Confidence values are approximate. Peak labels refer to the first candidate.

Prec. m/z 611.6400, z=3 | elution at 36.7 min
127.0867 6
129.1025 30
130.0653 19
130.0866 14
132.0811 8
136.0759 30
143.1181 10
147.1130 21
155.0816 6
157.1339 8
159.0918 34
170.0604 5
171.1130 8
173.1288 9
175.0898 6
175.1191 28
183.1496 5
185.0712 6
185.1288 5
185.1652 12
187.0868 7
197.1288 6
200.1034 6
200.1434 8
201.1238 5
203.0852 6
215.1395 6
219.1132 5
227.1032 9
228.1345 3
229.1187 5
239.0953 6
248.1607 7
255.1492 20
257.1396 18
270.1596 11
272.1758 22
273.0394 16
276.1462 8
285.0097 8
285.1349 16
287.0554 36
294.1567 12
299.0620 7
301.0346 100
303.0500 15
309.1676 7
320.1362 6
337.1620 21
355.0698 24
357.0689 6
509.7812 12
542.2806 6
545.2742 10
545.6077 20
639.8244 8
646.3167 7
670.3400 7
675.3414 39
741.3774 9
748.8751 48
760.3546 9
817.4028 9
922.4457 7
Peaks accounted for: 175.1191: y1 +R, 509.7812: y8²⁺, 639.8244: y10²⁺ +ME, 675.3414: y11²⁺ +A, 748.8751: y12²⁺ +F, 817.4028: y13²⁺ +H, 545.2742: y13³⁺, 200.1034: b2 +[+43.0058]-GV, 337.1620: b3 +H, 542.2806: y4-NH3, 670.3400: y5-NH3, 741.3774: y6-NH3, 309.1676: a3
Candidate: [+43.0058]-GVHFAMEFLAQNNRR
Certainty: doubtful, 35%
Observed mass: 1831.898 Da

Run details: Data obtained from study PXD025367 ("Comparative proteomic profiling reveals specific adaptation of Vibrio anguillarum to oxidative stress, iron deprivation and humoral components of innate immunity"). The sample is from Vibrio anguillarum. The study examines how the fish pathogen Vibrio anguillarum adapts its proteome to conditions mimicking vibriosis: growth phase, oxidative stress, iron limitation and exposure to salmon serum (complement). Cell pellets and secretomes were profiled by label-free proteomics. Cultures in LB with 2% salt (LBs20) at 25°C harvested at several OD600 values or grown in M9va with salmon serum; pellet and secretome separated, bead homogenization, TCA precipitation, trypsin digestion, nanoLC-MS/MS on Ultimate 3000 with Q Exactive. The protein sample was treated with trypsin for digestion. Instrument: Q Exactive (fragmentation by HCD).